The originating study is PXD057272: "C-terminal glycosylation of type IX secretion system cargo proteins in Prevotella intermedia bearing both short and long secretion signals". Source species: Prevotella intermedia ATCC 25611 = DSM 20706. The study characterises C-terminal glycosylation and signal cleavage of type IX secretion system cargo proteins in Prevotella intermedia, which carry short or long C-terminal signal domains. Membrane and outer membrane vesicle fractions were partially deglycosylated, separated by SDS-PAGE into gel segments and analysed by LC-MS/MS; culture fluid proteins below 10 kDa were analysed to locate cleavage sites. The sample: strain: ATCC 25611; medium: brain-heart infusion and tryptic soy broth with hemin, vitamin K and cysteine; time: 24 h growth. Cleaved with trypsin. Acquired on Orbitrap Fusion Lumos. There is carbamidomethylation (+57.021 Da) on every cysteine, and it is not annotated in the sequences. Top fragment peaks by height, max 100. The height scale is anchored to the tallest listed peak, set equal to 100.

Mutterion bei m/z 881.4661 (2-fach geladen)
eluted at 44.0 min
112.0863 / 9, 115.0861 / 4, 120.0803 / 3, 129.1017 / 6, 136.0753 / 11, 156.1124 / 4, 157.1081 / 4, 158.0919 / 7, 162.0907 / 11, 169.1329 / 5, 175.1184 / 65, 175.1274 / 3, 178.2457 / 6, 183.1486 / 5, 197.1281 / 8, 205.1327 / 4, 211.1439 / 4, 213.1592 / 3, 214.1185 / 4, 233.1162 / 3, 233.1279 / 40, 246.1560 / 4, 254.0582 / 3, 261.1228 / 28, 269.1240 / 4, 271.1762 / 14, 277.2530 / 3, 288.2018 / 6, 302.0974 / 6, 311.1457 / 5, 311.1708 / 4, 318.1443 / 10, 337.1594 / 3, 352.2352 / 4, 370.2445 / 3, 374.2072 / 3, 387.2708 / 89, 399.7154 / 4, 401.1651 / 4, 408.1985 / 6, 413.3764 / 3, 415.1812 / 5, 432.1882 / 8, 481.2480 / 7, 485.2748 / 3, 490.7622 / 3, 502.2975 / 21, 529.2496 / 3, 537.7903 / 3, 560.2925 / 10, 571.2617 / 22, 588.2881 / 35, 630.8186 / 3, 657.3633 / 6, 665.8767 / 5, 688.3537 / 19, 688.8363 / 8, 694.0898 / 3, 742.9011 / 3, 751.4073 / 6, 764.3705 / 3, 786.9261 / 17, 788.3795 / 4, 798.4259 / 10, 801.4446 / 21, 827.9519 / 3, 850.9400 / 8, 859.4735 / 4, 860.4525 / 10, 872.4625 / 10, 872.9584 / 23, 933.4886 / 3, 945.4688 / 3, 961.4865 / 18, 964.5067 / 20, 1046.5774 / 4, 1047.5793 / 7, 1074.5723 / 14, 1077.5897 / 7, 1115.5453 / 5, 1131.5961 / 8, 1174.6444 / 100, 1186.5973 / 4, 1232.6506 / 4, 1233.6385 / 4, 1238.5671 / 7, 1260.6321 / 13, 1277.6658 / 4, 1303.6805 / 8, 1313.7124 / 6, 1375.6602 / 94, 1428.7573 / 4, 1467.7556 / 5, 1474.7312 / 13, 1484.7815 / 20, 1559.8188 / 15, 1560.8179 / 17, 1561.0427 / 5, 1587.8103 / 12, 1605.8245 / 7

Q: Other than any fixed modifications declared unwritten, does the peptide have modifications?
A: Yes, this peptide carries an acetaldehyde adduct on the N-terminus.

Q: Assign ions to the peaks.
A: y1 +R 175.1184, y2 +L 288.2018, y3 +V 387.2708, y4 +D 502.2975, y7 +IGE 801.4446, y8 +Y 964.5067, y9 +L 1077.5897, y10 +P 1174.6444, y11^2 +R 665.8767, y13^2 +GN 751.4073, y14^2 +A 786.9261, b2 +[Delta:H(2)C(2)]-YA 261.1228, b3 +G 318.1443, b4 +N 432.1882, b5 +R 588.2881, b7 +PL 798.4259, b7^2 399.7154, b8 +Y 961.4865, b8^2 481.2480, b9 +I 1074.5723, b9^2 537.7903, b10 +G 1131.5961, b11 +E 1260.6321, b11^2 630.8186, b12 +D 1375.6602, b13 +V 1474.7312, b14 +L 1587.8103, y1-18 157.1081, y1-17 158.0919, y2-17 271.1762, y3-17 370.2445, y4-17 485.2748, y11-17 1313.7124, y11-17^2 657.3633, y13-17 1484.7815, y13-17^2 742.9011, b5-17 571.2617, a1 162.0907, a2 233.1279, a5 560.2925, a8 933.4886, a9 1046.5774, a14 1559.8188, precursor-18^2 872.4625, precursor-17^2 872.9584, PL-28 internal 183.1486, PL internal 211.1439, VL internal 213.1592, GED internal 302.0974, PLY internal 374.2072, GEDV internal 401.1651, IGED internal 415.1812, immonium R-17 112.0863, immonium Y 136.0753, a14 isotope 1560.8179

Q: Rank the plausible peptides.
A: [Delta:H(2)C(2)]-YAGNRPLYIGEDVLR (strong, 85%)

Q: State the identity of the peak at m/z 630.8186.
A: m/z 630.8186 is identified as b11^2, representing the first 11 residues (YAGNRPLYIGE), charge 2+.